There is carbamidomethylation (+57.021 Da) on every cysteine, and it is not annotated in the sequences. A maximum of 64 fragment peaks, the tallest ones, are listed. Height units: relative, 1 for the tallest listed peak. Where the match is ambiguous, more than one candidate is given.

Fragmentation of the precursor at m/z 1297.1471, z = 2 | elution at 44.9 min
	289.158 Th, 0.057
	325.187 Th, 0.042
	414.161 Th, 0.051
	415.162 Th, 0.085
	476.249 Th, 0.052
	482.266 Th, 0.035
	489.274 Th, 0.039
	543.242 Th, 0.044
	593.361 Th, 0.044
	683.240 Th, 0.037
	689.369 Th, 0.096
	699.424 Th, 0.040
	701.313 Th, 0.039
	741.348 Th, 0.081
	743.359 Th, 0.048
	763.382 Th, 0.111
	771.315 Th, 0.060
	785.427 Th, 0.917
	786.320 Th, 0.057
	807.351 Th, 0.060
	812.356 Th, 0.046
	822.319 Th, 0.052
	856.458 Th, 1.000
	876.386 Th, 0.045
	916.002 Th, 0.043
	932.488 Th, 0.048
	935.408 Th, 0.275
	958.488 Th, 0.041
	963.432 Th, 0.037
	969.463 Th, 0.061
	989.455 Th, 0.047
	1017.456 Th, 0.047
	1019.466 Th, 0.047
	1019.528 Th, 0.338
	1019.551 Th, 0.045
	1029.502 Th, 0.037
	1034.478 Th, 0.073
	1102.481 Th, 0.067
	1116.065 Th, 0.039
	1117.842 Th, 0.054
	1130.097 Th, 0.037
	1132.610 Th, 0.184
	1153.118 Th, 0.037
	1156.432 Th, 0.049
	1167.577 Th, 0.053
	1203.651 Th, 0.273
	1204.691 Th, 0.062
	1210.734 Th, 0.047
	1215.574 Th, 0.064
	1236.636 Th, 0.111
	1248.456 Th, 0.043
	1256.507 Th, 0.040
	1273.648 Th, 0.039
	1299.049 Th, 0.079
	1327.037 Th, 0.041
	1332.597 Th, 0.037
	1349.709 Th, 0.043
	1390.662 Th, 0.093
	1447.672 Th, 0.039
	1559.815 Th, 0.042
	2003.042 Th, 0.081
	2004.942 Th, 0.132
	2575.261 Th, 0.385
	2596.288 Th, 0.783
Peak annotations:
y2	289.158
b4	476.249
y4	489.274
y7	785.427
b7	807.351
y8	856.458
b8	935.408
b9-NH3	1017.456
y9	1019.528
b9	1034.478
y20²⁺	1116.065
y10	1132.610
y11	1203.651
b12	1390.662
y14	1559.815
Putative IDs:
1) NTFLSEDQVDQLALYAPQATVNR (very high, 99%)
Mods: none
Precursor mass error: -0.9 ppm
Bonds covered: 12 of 22
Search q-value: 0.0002
From protein: Aspartate carbamoyltransferase regulatory chain (pyrI, P0A7F5)
Species: Escherichia coli
Precursor neutral mass: 2592.280 Da
Order not fixed by the main ion series: N1-F3, S5-D7, D10-L12, P17-A19, T20-V21, N22-R23

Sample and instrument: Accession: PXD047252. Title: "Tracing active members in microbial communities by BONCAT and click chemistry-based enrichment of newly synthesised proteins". The study's record names Saccharomyces cerevisiae and Escherichia coli str. K-12 substr. W3110. Enzyme: trypsin. The instrument used was Bruker Daltonics timsTOF series.